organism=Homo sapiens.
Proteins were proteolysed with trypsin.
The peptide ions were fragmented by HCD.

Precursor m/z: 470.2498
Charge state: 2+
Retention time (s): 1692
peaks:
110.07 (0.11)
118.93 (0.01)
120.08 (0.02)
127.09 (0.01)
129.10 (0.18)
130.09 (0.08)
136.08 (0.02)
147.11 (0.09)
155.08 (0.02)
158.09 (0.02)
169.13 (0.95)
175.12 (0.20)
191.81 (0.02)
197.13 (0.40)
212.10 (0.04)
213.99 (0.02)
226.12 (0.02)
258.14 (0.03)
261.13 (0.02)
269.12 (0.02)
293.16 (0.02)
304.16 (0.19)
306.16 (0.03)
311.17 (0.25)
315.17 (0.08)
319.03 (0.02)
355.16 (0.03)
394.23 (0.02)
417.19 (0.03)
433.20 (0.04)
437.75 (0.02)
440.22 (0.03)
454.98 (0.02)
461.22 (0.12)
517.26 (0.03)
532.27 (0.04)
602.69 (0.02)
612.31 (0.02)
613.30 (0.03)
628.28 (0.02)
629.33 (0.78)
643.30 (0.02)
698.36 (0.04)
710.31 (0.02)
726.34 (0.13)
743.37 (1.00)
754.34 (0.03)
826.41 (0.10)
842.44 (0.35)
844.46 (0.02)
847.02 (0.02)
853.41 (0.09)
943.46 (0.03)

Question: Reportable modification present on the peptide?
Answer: Yes, deamidation on Q7.

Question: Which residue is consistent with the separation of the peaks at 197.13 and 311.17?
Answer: The spacing comes out at 114.04. That corresponds to asparagine (N), residue mass 114.04.

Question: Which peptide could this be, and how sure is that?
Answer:
  PVNPVEQ(+0.98)R 99%

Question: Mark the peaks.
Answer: y6 743.37 | a2 169.13 | y5 629.33 | b2 197.13 | y7 842.44 | b3 311.17 | y1 175.12 | y2 304.16 | y6-17 726.34 | y5(2+) 315.17 | internal NP 212.10 | y3 433.20 | y4 532.27 | y5-18(2+) 306.16 | internal NPVE 440.22 | y1-17 158.09 | b3-18 293.16

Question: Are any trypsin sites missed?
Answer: Missed sites: 0.

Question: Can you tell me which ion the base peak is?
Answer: m/z 743.37 = y6; the last 6 residues (NPVEQR), charge 1+.

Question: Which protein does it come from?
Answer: Complement C1r subcomponent (C1R, P00736), residues 454 to 461.